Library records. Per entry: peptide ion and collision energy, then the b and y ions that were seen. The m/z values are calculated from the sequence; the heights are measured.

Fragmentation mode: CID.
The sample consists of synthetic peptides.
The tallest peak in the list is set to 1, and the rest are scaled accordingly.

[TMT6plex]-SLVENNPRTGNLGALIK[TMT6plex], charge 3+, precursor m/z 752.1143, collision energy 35
- 730.502 1.00 <y5>
- 883.492 0.63 <b15^2+>
- 913.028 0.63 <y15^2+>
- 376.276 0.61 <y1>
- 489.360 0.55 <y2>
- 684.930 0.53 <y11^2+>
- 798.973 0.50 <y13^2+>
- 658.397 0.42 <b4>
- 826.950 0.42 <b14^2+>
- 886.483 0.39 <b6>
- 940.034 0.39 <b16^2+>
- 706.378 0.32 <b11^2+>
- 529.355 0.29 <b3>
- 430.286 0.26 <b2>
- 602.444 0.26 <y3>
- 863.494 0.26 <y14^2+>
- 673.481 0.24 <y4>
- 1014.651 0.24 <y8>
- 570.322 0.21 <b8^2+>
- 969.570 0.18 <y16^2+>
- 772.440 0.16 <b5>
- 1115.699 0.16 <y9>
- 317.202 0.13 <b1>
- 636.404 0.13 <y10^2+>
- 791.431 0.13 <b13^2+>
- 843.586 0.13 <y6>
- 620.846 0.08 <b9^2+>
- 649.357 0.08 <b10^2+>
- 762.920 0.08 <b12^2+>
- 957.629 0.08 <y7>
- 507.829 0.05 <y8^2+>
- 558.353 0.05 <y9^2+>
- 983.536 0.05 <b7>
- 1368.852 0.03 <y11>

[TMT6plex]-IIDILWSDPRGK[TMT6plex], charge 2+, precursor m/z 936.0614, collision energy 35
- 686.451 1.00 <y4>
- 1185.672 0.70 <b8>
- 571.365 0.11 <b3>
- 797.533 0.11 <b5>
- 684.449 0.06 <b4>
- 983.613 0.05 <b6>
- 1187.673 0.05 <y8>
- 650.882 0.04 <y9^2+>
- 1300.757 0.04 <y9>
- 343.254 0.03 <b1>
- 376.276 0.02 <y1>
- 433.297 0.02 <y2>
- 456.338 0.02 <b2>
- 1070.645 0.02 <b7>
- 1074.589 0.02 <y7>
- 801.478 0.01 <y5>
- 888.510 0.01 <y6>
- 1528.869 0.01 <y11>

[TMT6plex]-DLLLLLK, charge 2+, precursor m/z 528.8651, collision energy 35
- 797.533 1.00 <b5>
- 684.449 0.77 <b4>
- 910.617 0.47 <b6>
- 260.197 0.18 <y2>
- 571.365 0.17 <b3>
- 373.281 0.11 <y3>
- 458.281 0.06 <b2>
- 345.197 0.04 <b1>
- 486.365 0.04 <y4>
- 712.533 0.03 <y6>

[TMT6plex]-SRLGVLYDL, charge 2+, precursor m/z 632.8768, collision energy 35
- 567.329 1.00 <b8^2+>
- 509.816 0.11 <b7^2+>
- 428.284 0.05 <b6^2+>
- 855.561 0.04 <b6>
- 742.477 0.02 <b5>
- 1018.625 0.02 <b7>
- 371.742 0.01 <b5^2+>